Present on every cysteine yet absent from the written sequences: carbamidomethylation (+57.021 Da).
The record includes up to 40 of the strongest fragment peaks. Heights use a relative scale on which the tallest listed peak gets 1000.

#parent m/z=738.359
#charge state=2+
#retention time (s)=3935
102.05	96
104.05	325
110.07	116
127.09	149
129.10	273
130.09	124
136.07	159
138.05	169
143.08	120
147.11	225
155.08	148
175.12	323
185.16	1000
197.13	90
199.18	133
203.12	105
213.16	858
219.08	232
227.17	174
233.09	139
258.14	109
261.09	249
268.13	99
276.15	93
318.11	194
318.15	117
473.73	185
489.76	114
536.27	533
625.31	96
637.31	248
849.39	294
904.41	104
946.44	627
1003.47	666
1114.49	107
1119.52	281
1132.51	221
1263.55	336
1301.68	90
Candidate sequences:
1. IVMEGPPDTPYEK - 99%
Modified residues: none; Formula: C66H102N14O22S; Theoretical neutral mass: 1474.7014 Da; Bonds covered: 9 of 12; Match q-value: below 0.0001; From protein: UBC core domain-containing protein (LOC115589783, A0A671TNC2); Order taken from the database: I1-V2, P7-D8, P10-Y11
Interpreted peaks: 147.11 (y1), 276.15 (y2), 536.27 (y4), 637.31 (y5), 849.39 (y7), 946.44 (y8), 473.73 (y8²⁺), 1003.47 (y9), 1132.51 (y10), 1263.55 (y11), 213.16 (b2), 129.10 (y1-H2O), 130.09 (y1-NH3), 258.14 (y2-H2O), 1114.49 (y10-H2O), 185.16 (a2), 127.09 (int GP-CO), 155.08 (int GP), 233.09 (int ME-CO), 261.09 (int ME), 318.11 (int MEG), 102.05 (E immonium), 104.05 (M immonium), 136.07 (Y immonium)

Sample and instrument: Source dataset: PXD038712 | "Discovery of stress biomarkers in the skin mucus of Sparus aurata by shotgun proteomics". In terms of species, the sample is from Sparus aurata. Sample conditions: material: skin mucus; treatment: hypoxia. The digesting enzyme was trypsin. The data come from Q Exactive.